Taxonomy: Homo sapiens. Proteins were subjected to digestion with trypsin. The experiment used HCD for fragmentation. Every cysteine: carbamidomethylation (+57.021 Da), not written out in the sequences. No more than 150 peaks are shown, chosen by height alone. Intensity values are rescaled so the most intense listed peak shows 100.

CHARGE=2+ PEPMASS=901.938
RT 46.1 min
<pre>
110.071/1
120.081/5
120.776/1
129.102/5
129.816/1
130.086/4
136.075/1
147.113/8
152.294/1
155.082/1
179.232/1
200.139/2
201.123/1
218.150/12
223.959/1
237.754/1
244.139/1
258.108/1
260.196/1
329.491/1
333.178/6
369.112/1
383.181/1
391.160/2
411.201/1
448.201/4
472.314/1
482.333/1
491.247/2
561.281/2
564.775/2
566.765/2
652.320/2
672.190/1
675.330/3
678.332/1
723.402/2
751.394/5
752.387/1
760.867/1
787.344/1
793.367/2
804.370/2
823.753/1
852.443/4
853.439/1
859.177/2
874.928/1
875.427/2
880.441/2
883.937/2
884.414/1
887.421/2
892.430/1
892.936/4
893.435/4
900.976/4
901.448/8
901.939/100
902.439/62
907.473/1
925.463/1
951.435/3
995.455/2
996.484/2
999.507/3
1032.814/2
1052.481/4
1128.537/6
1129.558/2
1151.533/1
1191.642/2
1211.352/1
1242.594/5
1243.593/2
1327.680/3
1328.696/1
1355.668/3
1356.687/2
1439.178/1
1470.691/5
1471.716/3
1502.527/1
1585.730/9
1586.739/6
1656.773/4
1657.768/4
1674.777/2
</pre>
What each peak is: y1 +K 147.11; y2 +A 218.15; y3 +D 333.18; y4 +D 448.20; y5 +I 561.28; y6 +N 675.33; y7 +E 804.37; y8 +F 951.44; y9 +T 1052.48; b2 +SR 244.14; b6 652.32; b7 +V 751.39; b8 +T 852.44; b9 +F 999.51; b10 +E 1128.54; b10²⁺ 564.78; b11 +N 1242.59; b12 +I 1355.67; b12²⁺ 678.33; b13 +D 1470.69; b14 +D 1585.73; b14²⁺ 793.37; b15 +A 1656.77; y1-H2O 129.10; y1-NH3 130.09; y2-H2O 200.14; y2-NH3 201.12; y7-NH3 787.34; b9-H2O²⁺ 491.25; a12 1327.68; parent-H2O²⁺ 892.94; parent²⁺ 901.94; internal FEN 391.16; imm(F) 120.08; b8 13C 853.44; parent-H2O²⁺ 13C 893.44; parent²⁺ 13C 902.44; b11 13C 1243.59; b14 13C 1586.74; b15 13C 1657.77
Peptide: SRGFGFVTFENIDDAK
How sure: almost certain, 99%
Alternative assignments: none
Monoisotopic mass: 1801.8635 Da; Cleavages seen: 11 of 15; Source protein: Cold-inducible RNA-binding protein (CIRBP, Q14011); Location: 46-61; Species: Homo sapiens; Observed mass: 1801.861 Da; Order not shown by the fragments: S1-R2, G3-F6